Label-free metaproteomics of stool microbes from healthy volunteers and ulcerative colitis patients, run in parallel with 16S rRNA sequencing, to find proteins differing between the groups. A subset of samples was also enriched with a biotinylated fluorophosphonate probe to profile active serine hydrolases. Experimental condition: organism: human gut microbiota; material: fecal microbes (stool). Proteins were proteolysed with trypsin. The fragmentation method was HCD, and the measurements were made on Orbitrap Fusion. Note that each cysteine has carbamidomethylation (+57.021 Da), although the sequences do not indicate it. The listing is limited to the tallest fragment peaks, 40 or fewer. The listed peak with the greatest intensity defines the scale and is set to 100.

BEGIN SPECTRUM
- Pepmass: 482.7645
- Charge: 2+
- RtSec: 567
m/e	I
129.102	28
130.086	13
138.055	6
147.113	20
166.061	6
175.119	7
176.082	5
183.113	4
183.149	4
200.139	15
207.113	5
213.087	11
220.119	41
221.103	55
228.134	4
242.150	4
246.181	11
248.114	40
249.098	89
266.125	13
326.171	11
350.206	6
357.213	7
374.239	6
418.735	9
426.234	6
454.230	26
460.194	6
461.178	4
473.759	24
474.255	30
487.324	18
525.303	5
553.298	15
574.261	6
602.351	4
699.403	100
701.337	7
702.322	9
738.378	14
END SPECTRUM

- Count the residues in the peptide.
  It contains 8 residues.

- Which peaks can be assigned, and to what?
  147.11: y1 +K
246.18: y2 +V
374.24: y3 +Q
487.32: y4 +I
602.35: y5 +D
699.40: y6 +P
350.21: y6++
418.74: y7++ +H
266.13: b2 +QH
129.10: y1-H2O
130.09: y1-NH3
357.21: y3-NH3
248.11: b2-H2O
249.10: b2-NH3
460.19: b4-H2O
461.18: b4-NH3
574.26: b5-NH3
701.34: b6-H2O
702.32: b6-NH3
473.76: precursor-H2O++
474.26: precursor-NH3++
200.14: internal-QV-CO
213.09: internal-PD
228.13: internal-QV
242.15: internal-IQ
326.17: internal-PDI
454.23: internal-PDIQ
553.30: internal-PDIQV

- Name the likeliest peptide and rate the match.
  QHPDIQVK
ID confidence: almost certain
Competing matches: none found

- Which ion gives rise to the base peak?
  The peak at m/z 699.403 is assigned to y6, which represents the last 6 residues (PDIQVK), charge 1+.

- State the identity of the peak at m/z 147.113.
  m/z 147.113 corresponds to y1, i.e. the last residue (K), charge 1+.

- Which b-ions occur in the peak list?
  b2.